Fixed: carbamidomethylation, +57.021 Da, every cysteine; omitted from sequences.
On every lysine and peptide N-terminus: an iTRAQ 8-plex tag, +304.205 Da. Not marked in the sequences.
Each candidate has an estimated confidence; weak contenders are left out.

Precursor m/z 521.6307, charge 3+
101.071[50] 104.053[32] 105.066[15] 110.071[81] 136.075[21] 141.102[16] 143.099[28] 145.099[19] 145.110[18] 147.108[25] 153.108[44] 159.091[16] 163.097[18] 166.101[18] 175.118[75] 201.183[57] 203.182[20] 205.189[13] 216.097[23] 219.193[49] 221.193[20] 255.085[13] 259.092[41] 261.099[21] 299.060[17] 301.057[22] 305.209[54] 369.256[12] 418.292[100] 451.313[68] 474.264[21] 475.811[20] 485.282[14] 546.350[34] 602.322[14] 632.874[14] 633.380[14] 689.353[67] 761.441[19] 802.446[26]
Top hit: LQSQISQALDR 99%
Mods: only the fixed ones
Formula: C59[13C]7H115N20[15N]O22
Monoisotopic mass: 1561.8731 Da
Share of listed intensity explained: 38%
Cleavages seen: 8 of 10
Residues the ladder does not order: A8-D10
Marked peaks:
  418.292 b(1)
  175.118 y(1)
  689.353 y(6)
  305.209 intact tag
  101.071 immonium Q
  546.350 b(2)
  802.446 y(7)
  474.264 y(4)
  761.441 b(4)
  602.322 y(5)
  633.380 b(3)

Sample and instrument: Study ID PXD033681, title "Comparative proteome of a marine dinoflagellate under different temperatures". organism=Prorocentrum donghaiense. The study asks how temperature changes the proteome of the marine dinoflagellate Prorocentrum donghaiense. Cultures were acclimated semi-continuously at 19, 22, 25 and 28 °C, and two biological replicates per temperature were combined in one iTRAQ 8-plex set that was fractionated before LC-MS/MS. Conditions of this sample: material: cells; medium: K medium in filtered seawater (30 psu); itraq mix: 19, 22, 25 and 28 °C, two biological replicates each. Protease: trypsin. Data were collected with HCD fragmentation on Q Exactive.